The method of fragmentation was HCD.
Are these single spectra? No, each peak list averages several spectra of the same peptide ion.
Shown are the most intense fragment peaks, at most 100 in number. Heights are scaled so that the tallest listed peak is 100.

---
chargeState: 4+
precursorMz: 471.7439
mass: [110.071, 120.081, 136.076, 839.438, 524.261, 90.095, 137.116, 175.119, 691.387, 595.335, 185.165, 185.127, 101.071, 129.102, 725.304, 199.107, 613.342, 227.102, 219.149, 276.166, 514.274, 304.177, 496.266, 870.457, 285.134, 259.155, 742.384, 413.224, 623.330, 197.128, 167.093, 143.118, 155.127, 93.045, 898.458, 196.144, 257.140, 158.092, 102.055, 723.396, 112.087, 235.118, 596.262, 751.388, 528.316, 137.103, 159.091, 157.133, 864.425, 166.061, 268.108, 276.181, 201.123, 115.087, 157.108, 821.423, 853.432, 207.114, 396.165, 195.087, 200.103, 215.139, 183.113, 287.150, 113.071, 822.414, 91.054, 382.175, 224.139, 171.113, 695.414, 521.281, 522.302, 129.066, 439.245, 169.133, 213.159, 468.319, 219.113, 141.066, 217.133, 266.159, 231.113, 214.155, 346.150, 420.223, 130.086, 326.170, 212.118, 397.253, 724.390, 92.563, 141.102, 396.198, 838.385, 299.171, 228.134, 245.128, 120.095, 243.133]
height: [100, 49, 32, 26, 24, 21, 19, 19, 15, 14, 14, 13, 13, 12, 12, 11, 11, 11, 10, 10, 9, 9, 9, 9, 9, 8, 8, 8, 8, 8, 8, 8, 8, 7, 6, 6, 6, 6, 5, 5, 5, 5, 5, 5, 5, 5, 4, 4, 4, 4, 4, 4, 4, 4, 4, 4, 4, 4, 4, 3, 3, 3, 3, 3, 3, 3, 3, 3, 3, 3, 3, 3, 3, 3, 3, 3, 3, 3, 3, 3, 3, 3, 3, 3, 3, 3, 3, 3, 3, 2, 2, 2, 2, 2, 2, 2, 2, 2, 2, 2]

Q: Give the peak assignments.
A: y1+ +R at 175.119, y2+ +T at 276.166, y3+ +H at 413.224, y3++ at 207.114, y4+ +T at 514.274, y5+ +V at 613.342, y6+ +E at 742.384, y7+ +P at 839.438, y7++ at 420.223, y8+++ +H at 326.170, y13+++ at 524.261, y1-H2O+ at 157.108, y1-NH3+ at 158.092, y3-NH3+ at 396.198, y4-H2O+ at 496.266, y5-H2O+ at 595.335, y7-H2O+ at 821.423, y7-NH3+ at 822.414, internal VT-H2O at 183.113, internal PE-CO at 199.107, internal VT at 201.123, internal PE at 227.102, internal VQ at 228.134, internal HP at 235.118, internal FH-CO at 257.140, internal FH at 285.134, imm. Q at 101.071, imm. E at 102.055, imm. H at 110.071, imm. R-NH3 at 112.087, imm. F at 120.081, imm. Y at 136.076

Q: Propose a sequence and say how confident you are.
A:
* R[Label:13C(6)15N(4)]FYGVQFHPEVTHTR (99%)